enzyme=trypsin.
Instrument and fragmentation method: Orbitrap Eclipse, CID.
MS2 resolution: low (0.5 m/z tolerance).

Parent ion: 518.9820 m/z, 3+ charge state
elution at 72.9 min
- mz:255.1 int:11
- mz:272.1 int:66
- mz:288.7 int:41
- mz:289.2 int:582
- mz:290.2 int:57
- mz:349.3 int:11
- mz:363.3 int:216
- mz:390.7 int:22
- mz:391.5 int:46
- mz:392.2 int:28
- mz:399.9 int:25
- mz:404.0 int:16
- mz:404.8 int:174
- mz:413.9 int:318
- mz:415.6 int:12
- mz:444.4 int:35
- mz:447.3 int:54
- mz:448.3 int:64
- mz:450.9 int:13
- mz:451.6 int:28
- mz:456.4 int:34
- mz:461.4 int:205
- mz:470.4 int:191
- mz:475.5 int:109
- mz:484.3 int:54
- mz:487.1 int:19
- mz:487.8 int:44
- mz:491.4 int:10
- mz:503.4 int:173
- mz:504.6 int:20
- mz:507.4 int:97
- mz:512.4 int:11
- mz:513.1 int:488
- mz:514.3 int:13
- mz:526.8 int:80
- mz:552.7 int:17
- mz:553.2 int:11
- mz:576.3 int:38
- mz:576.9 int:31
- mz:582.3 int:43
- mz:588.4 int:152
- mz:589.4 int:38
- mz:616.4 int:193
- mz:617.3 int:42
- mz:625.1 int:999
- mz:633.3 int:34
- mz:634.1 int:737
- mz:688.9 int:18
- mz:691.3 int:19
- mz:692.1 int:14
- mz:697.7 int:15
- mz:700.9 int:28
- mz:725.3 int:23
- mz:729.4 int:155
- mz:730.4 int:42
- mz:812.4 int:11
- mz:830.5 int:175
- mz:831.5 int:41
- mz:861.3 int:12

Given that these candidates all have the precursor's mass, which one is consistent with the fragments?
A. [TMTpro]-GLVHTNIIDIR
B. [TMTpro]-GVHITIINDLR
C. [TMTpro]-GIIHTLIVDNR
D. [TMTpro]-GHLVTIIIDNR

Choice C ([TMTpro]-GIIHTLIVDNR). Matched b and y ions stand at 6 for A, 5 for B, 18 for C and 6 for D.

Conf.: firm, 99%
Labelled peaks: 625.1 = b(9)-H2O++; 634.1 = b(9)++; 289.2 = y(2); 513.1 = p-H2O+++; 413.9 = b(5)++; 363.3 = b(4)++; 461.4 = b(6)-H2O++; 616.4 = y(5); 470.4 = b(6)++; 830.5 = y(7); 404.8 = b(5)-H2O++; 503.4 = y(4); 729.4 = y(6); 588.4 = b(3); 475.5 = b(2) or y(8)-H2O++; 484.3 = y(8)++; 617.3 = y(5) iso1; 730.4 = y(6) iso1; 831.5 = y(7) iso1; 589.4 = b(3) iso1